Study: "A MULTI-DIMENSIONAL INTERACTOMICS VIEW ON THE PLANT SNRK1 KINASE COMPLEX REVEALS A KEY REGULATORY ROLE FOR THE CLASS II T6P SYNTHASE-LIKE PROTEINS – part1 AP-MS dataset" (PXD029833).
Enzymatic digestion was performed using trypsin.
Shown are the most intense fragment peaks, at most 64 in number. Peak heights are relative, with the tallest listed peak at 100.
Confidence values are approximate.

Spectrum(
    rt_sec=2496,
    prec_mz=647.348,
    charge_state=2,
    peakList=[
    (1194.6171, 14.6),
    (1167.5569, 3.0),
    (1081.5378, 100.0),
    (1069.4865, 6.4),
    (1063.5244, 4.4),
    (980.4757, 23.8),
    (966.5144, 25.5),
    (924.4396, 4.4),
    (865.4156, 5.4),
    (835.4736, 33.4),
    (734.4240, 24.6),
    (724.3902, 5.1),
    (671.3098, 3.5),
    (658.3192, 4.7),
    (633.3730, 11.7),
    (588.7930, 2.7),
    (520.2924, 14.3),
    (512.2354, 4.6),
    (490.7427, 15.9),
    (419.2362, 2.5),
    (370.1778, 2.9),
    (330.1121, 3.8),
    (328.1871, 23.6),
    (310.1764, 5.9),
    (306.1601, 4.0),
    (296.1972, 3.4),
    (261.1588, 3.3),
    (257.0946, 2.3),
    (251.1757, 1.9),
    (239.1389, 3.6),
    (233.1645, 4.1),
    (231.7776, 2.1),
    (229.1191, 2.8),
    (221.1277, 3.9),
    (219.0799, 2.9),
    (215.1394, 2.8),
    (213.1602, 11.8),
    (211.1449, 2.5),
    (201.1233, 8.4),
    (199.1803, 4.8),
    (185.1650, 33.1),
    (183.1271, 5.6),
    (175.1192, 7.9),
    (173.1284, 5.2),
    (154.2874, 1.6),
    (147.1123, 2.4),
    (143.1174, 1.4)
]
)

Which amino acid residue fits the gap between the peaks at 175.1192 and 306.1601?
With a residue mass of 131.0405, methionine (M) matches the gap of 131.0409.

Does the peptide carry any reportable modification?
No reportable modification.

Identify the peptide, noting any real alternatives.
VLDMTTLTIMR
ID confidence: very strong

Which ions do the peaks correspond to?
y1+ = 175.12, a2+ = 185.17, int(LD-CO) = 201.12, b2+ = 213.16, int(TL) = 215.14, int(LD) = 229.12, y2+ = 306.16, b3-H2O+ = 310.18, b3+ = 328.19, y4+ = 520.29, y5+ = 633.37, y6+ = 734.42, y7+ = 835.47, y8+ = 966.51, y9-H2O+ = 1063.52, y9+ = 1081.54, y10+ = 1194.62

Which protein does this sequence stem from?
26S proteasome regulatory subunit 10B homolog A (RPT4A, Q9SEI3), residues 105 to 115 (other genes whose proteins hold it: 4).

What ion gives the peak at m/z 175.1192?
The ion observed at m/z 175.1192 is y1+. It represents the last residue (R), charge 1+.

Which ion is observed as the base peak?
The ion y9+ accounts for m/z 1081.5378: the last 9 residues (DMTTLTIMR), charge 1+.